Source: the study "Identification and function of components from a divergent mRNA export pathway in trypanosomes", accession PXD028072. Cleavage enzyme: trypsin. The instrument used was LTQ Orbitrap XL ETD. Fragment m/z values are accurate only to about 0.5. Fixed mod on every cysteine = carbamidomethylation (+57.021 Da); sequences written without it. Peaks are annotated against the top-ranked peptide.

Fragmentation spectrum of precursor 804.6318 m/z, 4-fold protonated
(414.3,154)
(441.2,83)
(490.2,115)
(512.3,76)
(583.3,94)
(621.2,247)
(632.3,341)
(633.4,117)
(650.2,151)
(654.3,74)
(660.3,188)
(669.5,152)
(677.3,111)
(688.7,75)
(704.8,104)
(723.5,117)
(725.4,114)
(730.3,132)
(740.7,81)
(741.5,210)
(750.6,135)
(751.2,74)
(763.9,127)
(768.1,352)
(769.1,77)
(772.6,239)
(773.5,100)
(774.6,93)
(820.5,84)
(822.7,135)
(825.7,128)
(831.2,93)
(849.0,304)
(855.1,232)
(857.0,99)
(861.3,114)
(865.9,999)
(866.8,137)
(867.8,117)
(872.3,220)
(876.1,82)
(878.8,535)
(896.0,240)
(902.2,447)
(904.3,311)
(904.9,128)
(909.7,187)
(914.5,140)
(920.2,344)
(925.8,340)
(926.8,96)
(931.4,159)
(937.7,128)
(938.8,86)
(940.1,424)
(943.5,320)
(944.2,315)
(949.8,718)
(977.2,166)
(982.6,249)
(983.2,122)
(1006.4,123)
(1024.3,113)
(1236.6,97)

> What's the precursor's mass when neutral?
Neutral mass: 3214.498 Da; formula: (m/z − 1.00728) × 4.

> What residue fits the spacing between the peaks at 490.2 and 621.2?
The gap amounts to 131.0; the matching residue is methionine (M) at residue mass 131.0.

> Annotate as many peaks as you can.
865.9 [b29^3], 949.8 [y30^3], 878.8 [y27^3], 902.2 [y28^3], 940.1 [y19^2], 925.8 [y29^3], 904.3 [y18^2], 982.6 [b23-H2O^2 or y31^3], 621.2 [y6], 669.5 [b16^2], 730.3 [y22^3], 763.9 [y23^3], 1006.4 [y32^3], 490.2 [y5], 725.4 [b10], 704.8 [b17^2], 583.3 [b8 or b14^2], 441.2 [b6], 876.1 [y17^2], 512.3 [b7], 654.3 [b9]

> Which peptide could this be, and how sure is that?
GAAAVAAAAATTTHTAAGTNGDEKGNSNIMSGGNR
Confidence: near certain, 99%
Runners-up: nothing close

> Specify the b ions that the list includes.
b6, b7, b9, b10, b16, b17 and b29.

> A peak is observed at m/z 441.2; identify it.
The annotation at m/z 441.2 is b6, which stands for the first 6 residues (GAAAVA), charge 1+.